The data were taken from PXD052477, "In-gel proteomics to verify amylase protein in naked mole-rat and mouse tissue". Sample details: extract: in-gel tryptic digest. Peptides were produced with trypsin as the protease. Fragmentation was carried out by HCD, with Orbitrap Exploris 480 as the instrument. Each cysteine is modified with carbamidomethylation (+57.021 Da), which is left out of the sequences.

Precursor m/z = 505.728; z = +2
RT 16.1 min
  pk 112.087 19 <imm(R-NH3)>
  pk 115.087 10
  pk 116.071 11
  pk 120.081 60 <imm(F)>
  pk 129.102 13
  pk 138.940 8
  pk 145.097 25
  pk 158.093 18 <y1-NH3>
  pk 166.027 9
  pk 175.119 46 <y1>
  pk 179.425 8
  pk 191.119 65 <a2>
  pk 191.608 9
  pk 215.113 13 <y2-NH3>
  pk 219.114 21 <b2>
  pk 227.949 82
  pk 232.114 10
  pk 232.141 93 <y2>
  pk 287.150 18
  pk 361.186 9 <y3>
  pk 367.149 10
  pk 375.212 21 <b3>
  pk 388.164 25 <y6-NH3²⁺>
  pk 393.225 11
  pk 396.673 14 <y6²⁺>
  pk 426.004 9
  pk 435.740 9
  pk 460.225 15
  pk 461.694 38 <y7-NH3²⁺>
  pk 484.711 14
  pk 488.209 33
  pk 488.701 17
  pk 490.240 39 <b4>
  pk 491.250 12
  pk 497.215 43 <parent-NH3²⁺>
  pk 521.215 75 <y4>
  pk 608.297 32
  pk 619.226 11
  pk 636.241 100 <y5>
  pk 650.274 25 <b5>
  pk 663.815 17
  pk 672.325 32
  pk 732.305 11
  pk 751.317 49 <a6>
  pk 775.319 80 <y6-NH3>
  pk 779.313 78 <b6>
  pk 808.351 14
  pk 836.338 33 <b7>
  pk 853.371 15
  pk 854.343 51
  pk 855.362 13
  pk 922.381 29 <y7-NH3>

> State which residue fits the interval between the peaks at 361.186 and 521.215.
Gap of 160.029 observed, consistent with residue mass 160.031 for cysteine (C) with carbamidomethylation.

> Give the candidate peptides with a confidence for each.
AFRDCEGR
Estimated confidence: 99%